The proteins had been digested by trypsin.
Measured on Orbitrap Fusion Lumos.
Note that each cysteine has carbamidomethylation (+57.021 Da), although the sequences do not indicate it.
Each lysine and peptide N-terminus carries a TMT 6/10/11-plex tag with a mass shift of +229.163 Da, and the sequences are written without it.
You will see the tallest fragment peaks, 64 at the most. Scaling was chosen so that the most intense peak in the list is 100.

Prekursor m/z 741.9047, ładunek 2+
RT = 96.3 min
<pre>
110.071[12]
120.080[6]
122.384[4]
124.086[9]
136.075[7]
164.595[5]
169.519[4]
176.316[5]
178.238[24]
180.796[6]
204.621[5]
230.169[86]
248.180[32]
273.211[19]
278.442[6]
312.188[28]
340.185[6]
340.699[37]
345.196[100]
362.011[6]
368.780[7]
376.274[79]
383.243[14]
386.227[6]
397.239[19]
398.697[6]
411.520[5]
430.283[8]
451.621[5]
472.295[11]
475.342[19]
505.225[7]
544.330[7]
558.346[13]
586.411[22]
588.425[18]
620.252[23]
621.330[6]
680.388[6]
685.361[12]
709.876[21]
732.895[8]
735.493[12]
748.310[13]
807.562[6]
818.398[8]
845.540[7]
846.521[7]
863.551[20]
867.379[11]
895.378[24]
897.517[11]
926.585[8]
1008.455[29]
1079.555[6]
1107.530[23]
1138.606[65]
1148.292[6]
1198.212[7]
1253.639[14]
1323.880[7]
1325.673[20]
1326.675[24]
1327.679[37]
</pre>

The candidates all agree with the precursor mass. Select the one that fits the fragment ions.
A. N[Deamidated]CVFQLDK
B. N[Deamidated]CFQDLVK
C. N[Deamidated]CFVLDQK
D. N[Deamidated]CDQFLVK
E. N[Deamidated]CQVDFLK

Selected: D, N[Deamidated]CDQFLVK. Number of matched b and y ions: 5 for A, 9 for B, 5 for C, 13 for D and 5 for E.

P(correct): 99%
Assignments: [(120.080, "imm. F"), (230.169, "whole tag"), (345.196, "b1"), (376.274, "y1"), (475.342, "y2"), (505.225, "b2"), (588.425, "y3"), (620.252, "b3"), (732.895, "p-18^2"), (735.493, "y4"), (748.310, "b4"), (846.521, "y5-17"), (863.551, "y5"), (867.379, "a5"), (895.378, "b5"), (1008.455, "b6"), (1107.530, "b7"), (1138.606, "y7")]